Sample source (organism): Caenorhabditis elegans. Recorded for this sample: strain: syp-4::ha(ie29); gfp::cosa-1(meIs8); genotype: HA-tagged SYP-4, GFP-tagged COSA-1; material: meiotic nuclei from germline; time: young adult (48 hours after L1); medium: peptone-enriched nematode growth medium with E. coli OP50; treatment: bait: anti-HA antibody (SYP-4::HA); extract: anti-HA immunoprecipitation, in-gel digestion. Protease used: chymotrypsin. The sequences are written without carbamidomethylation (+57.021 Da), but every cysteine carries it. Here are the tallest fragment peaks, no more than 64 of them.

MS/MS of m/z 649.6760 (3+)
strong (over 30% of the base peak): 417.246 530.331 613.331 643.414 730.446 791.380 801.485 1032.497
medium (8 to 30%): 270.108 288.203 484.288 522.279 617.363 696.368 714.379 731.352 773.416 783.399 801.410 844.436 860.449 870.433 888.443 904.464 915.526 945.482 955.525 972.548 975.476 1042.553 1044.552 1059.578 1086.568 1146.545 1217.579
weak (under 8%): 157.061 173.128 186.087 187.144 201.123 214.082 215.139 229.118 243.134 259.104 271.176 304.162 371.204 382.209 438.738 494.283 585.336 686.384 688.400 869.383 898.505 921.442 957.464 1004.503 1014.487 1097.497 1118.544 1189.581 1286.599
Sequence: VRDLETSSSGNASLIERL (99%)
Mods: none; Molecular formula: C80H139N25O31; Error: -0.4 ppm; Explained intensity: 76%; Cleavages seen: 14 of 17; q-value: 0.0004; Source protein: Lamin-1 (lmn-1, Q21443); Neutral mass: 1946.006 Da; Cleavage: one end was not made by the enzyme
Ion assignments: 288.20 [y2], 417.25 [y3], 530.33 [y4], 643.41 [y5], 730.45 [y6], 801.49 [y7], 915.53 [y8], 972.55 [y9], 1059.58 [y10], 371.20 [b3], 484.29 [b4], 613.33 [b5], 714.38 [b6], 801.41 [b7], 888.44 [b8], 975.48 [b9], 1032.50 [b10], 1146.55 [b11], 1217.58 [b12], 271.18 [y2-NH3], 898.51 [y8-NH3], 955.53 [y9-NH3], 1042.55 [y10-NH3], 696.37 [b6-H2O], 783.40 [b7-H2O], 870.43 [b8-H2O], 957.46 [b9-H2O], 1014.49 [b10-H2O], 1286.60 [b13-H2O], 585.34 [a5], 686.38 [a6], 773.42 [a7], 860.45 [a8], 1004.50 [a10], 1118.54 [a11], 1189.58 [a12], 173.13 [internal-SL-CO], 186.09 [internal-NA], 201.12 [internal-SL], 215.14 [internal-LE-CO], 229.12 [internal-DL], 243.13 [internal-LE], 259.10 [internal-SGN]